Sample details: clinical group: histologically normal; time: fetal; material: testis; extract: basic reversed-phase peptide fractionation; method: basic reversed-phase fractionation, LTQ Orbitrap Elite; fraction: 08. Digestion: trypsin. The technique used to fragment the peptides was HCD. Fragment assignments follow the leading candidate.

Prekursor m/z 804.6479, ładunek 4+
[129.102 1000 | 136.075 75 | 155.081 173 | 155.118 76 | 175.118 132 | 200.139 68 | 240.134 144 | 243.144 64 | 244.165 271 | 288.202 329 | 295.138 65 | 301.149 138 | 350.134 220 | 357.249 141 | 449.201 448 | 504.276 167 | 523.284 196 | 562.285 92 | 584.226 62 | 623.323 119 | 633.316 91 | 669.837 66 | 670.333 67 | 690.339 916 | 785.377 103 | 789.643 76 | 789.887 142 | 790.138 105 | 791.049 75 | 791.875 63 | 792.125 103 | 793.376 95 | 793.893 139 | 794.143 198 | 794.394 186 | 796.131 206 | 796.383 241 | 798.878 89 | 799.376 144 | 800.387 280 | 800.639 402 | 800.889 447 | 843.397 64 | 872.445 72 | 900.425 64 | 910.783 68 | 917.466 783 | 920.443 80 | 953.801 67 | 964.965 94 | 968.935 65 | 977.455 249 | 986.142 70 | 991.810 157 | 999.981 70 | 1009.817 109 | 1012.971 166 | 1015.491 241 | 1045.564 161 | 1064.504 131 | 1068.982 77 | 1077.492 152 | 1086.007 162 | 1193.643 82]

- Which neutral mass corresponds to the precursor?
  With 1.00728 as the proton mass, (m/z − 1.00728) × 4 = 3214.562 Da.

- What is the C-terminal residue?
  R, that is, arginine.

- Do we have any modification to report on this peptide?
  Yes: carbamylation on the N-terminus.

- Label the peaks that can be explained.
  175.118: y1 +R
288.202: y2 +I
504.276: y4 +SE
633.316: y5 +E
690.339: y6 +G
917.466: y8 +NL
1045.564: y9 +K
523.284: y9(2+)
623.323: y11(2+) +AE
872.445: y22(3+)
910.783: y23(3+) +D
953.801: y24(3+) +E
991.810: y25(3+) +N
1015.491: y26(3+) +A
243.144: b2 +[Carbamyl]-KA
1086.007: b18(2+)
584.226: b5-NH3
669.837: b11-NH3(2+)
798.878: b13-NH3(2+)
977.455: b16-NH3(2+)
1012.971: b17-NH3(2+)
1077.492: b18-NH3(2+)
800.387: precursor-NH3(4+)
799.376: b13-NH3(2+) 13C
800.639: precursor-NH3(4+) 13C
800.889: precursor-NH3(4+) 13C2

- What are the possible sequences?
  [Carbamyl]-KANEDELKRLDEELEDAEKNLGESEIR, probability 0.99

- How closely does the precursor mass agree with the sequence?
  The calculated m/z equals 804.6470; accordingly, the error equals +1.1 ppm.

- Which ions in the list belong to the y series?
  y1, y2, y4, y5, y6, y8, y9, y11, y22, y23, y24, y25 and y26.

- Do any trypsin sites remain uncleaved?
  No cut occurred after K1, K8, R9 and K19, so the count is 4.